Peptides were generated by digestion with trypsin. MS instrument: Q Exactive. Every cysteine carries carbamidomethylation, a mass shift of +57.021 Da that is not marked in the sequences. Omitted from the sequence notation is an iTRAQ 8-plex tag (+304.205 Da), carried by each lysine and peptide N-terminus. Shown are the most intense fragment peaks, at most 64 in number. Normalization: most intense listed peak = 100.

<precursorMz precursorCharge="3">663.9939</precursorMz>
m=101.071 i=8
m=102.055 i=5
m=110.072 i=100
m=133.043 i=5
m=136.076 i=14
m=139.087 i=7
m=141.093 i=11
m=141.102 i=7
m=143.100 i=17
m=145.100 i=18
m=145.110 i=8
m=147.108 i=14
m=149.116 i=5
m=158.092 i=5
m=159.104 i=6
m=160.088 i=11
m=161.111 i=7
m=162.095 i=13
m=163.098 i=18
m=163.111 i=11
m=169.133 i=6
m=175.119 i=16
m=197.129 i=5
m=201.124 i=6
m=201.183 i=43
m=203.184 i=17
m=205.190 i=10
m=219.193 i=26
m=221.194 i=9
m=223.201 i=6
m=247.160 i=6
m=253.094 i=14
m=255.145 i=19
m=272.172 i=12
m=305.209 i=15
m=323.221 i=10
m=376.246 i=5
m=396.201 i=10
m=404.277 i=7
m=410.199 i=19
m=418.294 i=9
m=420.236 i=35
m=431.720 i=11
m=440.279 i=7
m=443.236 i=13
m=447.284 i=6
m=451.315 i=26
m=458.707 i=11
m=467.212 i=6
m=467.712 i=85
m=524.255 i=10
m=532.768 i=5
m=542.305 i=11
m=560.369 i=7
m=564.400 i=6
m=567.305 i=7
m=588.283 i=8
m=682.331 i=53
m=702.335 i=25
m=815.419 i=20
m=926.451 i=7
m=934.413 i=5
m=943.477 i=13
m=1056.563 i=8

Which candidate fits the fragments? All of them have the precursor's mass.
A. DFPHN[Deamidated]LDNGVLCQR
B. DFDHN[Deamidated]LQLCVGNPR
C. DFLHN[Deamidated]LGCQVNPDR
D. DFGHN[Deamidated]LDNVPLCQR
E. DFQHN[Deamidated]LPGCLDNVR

Chosen: B (DFDHN[Deamidated]LQLCVGNPR).

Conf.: very high
Fragment ions:
101.07: imm. Q
110.07: imm. H
133.04: imm. C(cam)
158.09: y1-NH3
175.12: y1
253.09: DH internal
255.15: y2-NH3
272.17: y2
410.20: b4^2
420.24: b1
443.24: y4
458.71: b5-H2O^2
467.71: b5^2
524.26: b6^2
542.31: y5
567.31: b2
588.28: b7^2
682.33: b3
702.34: y6
815.42: y7
926.45: y8-NH3
934.41: b5
943.48: y8
1056.56: y9